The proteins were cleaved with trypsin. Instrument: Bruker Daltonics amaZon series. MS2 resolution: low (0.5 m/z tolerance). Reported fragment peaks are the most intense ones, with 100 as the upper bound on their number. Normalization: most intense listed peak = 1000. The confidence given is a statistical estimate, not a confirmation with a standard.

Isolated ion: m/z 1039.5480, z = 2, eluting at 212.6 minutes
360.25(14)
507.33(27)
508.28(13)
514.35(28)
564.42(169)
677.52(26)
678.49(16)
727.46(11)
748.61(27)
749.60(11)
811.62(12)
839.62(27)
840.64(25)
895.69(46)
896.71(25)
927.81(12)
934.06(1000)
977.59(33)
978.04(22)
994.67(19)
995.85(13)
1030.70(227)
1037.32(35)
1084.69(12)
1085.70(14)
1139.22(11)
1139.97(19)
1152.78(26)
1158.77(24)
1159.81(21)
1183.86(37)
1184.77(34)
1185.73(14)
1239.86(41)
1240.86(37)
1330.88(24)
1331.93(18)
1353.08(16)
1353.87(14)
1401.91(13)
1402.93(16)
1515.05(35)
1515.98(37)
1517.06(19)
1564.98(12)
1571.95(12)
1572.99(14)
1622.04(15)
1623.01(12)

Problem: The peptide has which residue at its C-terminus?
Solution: R = arginine.

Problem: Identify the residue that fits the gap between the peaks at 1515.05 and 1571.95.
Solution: Gap of 56.90 observed, consistent with residue mass 57.02 for glycine (G).

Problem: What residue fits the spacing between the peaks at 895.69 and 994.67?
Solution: Here the gap is 98.98, a match for valine (V) with its residue mass of 99.07.

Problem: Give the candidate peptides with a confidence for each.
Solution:
1. IVPFGPDISSAVFALGFANR | 99%

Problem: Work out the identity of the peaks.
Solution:
precursor-18^2+	1030.70
y5	564.42
y8	895.69
y12	1239.86
b15 isotope	1515.98
y12 isotope	1240.86
b12	1183.86
b15	1515.05
b12 isotope	1184.77
y9-17	977.59
b5	514.35
b8	839.62
y7	748.61
y4	507.33
y6	677.52
y11	1152.78
y8 isotope	896.71
b13	1330.88
y9	994.67
b13 isotope	1331.93
b16 isotope	1572.99
y9 isotope	995.85
b14	1401.91
b11	1084.69
b16	1571.95
y7 isotope	749.60

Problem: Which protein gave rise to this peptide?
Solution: CO-methylating acetyl-CoA synthase (DSCO28_59730, A0A5K7ZYQ9, Desulfosarcina ovata), residues 209 to 228; the same sequence is also encoded elsewhere (other genes: 1).

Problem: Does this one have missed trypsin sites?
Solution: No missed cleavages.